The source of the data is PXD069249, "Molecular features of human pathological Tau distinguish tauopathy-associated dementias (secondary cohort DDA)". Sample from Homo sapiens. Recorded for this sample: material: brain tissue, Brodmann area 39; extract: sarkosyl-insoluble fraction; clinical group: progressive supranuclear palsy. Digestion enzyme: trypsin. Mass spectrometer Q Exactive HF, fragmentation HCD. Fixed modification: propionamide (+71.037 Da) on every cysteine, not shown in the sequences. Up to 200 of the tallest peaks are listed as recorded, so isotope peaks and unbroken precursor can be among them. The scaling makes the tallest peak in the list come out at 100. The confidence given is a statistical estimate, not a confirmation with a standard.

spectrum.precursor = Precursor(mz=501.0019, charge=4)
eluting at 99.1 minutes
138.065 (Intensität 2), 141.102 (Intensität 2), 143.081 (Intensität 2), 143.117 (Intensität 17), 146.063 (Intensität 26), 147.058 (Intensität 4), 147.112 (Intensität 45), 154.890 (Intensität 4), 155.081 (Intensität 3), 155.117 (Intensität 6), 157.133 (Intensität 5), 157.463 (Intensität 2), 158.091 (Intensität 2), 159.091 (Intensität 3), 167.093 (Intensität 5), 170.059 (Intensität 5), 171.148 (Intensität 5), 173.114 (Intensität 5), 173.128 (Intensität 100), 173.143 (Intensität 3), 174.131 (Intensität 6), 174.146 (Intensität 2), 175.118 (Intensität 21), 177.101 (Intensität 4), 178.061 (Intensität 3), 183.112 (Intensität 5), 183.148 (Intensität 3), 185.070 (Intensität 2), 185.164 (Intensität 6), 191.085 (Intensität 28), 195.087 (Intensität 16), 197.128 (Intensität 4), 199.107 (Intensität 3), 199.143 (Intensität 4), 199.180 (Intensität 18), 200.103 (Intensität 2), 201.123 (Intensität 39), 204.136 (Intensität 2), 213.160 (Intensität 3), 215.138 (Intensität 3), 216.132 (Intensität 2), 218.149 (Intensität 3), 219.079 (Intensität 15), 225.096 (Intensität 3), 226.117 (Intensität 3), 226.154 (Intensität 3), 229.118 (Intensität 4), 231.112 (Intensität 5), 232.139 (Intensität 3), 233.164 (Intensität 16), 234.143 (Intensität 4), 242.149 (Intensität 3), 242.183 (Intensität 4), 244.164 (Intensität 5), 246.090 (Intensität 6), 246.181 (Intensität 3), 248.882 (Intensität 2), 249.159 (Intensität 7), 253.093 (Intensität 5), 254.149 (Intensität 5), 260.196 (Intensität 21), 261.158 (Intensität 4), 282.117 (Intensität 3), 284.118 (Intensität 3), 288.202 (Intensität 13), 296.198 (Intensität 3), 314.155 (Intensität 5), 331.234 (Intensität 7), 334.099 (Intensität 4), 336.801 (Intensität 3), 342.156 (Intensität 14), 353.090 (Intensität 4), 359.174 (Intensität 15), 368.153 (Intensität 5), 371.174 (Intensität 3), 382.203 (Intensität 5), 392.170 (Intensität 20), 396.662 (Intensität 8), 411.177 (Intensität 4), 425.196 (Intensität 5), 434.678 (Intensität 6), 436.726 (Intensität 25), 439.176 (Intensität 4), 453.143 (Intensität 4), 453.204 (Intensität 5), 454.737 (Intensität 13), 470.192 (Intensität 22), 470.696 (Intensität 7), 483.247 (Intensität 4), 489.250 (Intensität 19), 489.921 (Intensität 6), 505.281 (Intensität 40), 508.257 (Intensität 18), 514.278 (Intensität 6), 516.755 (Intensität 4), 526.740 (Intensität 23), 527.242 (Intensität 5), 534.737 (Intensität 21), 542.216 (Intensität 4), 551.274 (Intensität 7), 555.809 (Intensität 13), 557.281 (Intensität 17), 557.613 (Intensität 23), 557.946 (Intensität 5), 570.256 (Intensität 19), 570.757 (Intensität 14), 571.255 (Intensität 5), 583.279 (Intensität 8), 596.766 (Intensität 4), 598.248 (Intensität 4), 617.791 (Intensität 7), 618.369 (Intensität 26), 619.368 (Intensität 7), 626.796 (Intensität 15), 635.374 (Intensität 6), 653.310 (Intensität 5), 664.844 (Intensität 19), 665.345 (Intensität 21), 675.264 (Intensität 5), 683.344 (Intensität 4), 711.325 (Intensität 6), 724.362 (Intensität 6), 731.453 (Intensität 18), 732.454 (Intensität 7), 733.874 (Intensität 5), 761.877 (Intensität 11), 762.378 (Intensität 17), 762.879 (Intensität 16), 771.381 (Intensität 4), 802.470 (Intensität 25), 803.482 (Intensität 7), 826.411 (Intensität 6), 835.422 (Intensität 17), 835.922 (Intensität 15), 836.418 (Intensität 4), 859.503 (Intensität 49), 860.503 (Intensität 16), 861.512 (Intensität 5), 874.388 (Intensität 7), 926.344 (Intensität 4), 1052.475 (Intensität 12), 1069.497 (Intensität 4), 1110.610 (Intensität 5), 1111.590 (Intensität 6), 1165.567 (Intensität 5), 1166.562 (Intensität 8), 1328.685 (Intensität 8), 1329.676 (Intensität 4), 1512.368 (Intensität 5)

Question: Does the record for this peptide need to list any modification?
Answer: No, none to report.

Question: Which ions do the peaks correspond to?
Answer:
859.503: y8
147.112: y1
505.281: y4
191.085: a2
618.369: y5
802.470: y7
557.613: y16^3+ iso1
260.196: y2
665.345: y13^2+ iso1
664.844: y13^2+
489.250: y14^3+
731.453: y6
508.257: y15^3+
762.378: y15^2+ iso1
557.281: y16^3+
835.422: y16^2+
762.879: y15^2+ iso2
860.503: y8 iso1
359.174: int(ICA)
219.079: b2
835.922: y16^2+ iso1
342.156: int(FGH)
555.809: y11^2+
761.877: y15^2+
1328.685: y13
331.234: y3
619.368: y5 iso1
732.454: y6 iso1
724.362: y14-18^2+
246.090: int(MGG)
826.411: y16-18^2+
861.512: y8 iso2
1110.610: y11
557.946: y16^3+ iso2
314.155: b3-18
836.418: y16^2+ iso2
242.149: int(GAL)

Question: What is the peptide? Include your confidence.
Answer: MSIFGHSMGGHGALICALK
How sure: 99%
Also possible: -

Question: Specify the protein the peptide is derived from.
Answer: S-formylglutathione hydrolase (ESD, P10768), residues 143 to 161.

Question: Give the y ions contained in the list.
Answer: y1, y2, y3, y4, y5, y6, y7, y8, y11, y13, y14, y15 and y16.

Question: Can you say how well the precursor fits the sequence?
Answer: m/z calculated: 501.0021. Resulting error: -0.5 ppm.